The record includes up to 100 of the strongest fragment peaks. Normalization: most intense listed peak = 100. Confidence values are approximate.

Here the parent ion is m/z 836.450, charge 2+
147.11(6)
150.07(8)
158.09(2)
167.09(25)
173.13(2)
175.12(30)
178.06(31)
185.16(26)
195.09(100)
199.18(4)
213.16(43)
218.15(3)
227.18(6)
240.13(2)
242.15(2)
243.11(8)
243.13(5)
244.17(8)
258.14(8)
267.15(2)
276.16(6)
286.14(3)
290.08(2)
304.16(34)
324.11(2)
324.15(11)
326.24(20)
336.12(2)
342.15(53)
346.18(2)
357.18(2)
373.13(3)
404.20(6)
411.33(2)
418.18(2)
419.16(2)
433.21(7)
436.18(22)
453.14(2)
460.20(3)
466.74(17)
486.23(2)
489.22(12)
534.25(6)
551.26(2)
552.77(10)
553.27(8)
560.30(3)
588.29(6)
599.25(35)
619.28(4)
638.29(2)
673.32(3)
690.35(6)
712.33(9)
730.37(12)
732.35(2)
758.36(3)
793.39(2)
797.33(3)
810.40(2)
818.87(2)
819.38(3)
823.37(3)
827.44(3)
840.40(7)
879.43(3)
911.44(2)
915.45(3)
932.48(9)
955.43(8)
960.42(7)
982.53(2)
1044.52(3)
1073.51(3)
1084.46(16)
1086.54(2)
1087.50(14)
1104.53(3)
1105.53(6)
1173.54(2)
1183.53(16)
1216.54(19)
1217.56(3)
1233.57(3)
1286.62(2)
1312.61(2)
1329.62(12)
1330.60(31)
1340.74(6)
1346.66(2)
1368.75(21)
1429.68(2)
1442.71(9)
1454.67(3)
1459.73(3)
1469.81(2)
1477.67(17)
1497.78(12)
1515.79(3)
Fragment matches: 175.12 is y1 | 304.16 is y2 | 433.21 is y3 | 534.25 is y4 | 690.35 is y5 | 932.48 is y7 | 466.74 is y7^2+ | 1104.53 is y9 | 552.77 is y9^2+ | 1233.57 is y10 | 1346.66 is y11 | 1459.73 is y12 | 730.37 is y12^2+ | 213.16 is b2 | 326.24 is b3 | 982.53 is b9 | 1368.75 is b12 | 1497.78 is b13 | 158.09 is y1-NH3 | 673.32 is y5-NH3 | 915.45 is y7-NH3 | 1087.50 is y9-NH3 | 1216.54 is y10-NH3 | 1329.62 is y11-NH3 | 1442.71 is y12-NH3 | 185.16 is a2 | 1340.74 is a12 | 827.44 is prec-H2O^2+ | 286.14 is int GDL
Call: LVIIEGDLERTEER
Certainty: confident
Not ruled out: none in contention
Calculated monoisotopic mass: 1670.8839 Da
Bond coverage: 10 of 13
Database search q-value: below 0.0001
Protein match: Tropomyosin alpha-3 chain (TPM3, P06753)
Position in protein: 170-183
Organism: Homo sapiens
Stretches of unproven order: L1-V2, G6-D7, L8-E9

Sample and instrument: The sample analysed here came from Homo sapiens. The study asks how loss of the E3 ubiquitin ligase TRAF7, mutated in meningioma, rewires the proteome of primary meningeal cells. These shotgun proteome runs likely compare TRAF7 knockdown (shTRAF7) with GFP control knockdown (shGFP), in triplicate. Recorded for this sample: material: primary meningeal cells; extract: tryptic digest, total proteome. The protease here was trypsin. Analysis was carried out on Q Exactive HF.